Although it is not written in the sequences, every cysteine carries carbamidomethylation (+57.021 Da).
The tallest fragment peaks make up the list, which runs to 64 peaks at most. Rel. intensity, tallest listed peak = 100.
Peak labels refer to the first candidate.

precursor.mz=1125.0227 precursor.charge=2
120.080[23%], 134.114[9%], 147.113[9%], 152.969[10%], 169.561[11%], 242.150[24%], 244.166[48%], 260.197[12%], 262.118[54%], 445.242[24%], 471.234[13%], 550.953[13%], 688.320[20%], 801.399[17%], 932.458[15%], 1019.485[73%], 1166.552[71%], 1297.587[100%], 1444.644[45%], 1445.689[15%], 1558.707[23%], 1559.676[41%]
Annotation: 147.113 (y1 +K); 244.166 (y2 +P); 445.242 (y4 +SN); 688.320 (y6 +QD); 932.458 (y8 +ML); 1019.485 (y9 +S); 1166.552 (y10 +F); 1297.587 (y11 +M); 1444.644 (y12 +F); 1558.707 (y13 +N); 262.118 (b2 +FN); 242.150 (internal-LQ); 120.080 (immonium F)
Top hit: FNSTLQNFMFSMLQDSNPK (confidence 99%)
PTMs: none | Precursor error: +0.7 ppm | Bond coverage: 11 of 18 | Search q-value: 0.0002

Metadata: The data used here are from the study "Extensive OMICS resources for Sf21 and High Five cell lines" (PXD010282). Species listed for the study: Spodoptera frugiperda and Trichoplusia ni. Sample details: strain: High Five; material: cells; extract: tryptic peptides, high pH reversed-phase prefractionated; method: MaxQuant Andromeda peak list, HCD FTMS. Digestion enzyme: trypsin. Fragment m/z values are singly charged equivalents where a charge could be assigned, and as recorded otherwise.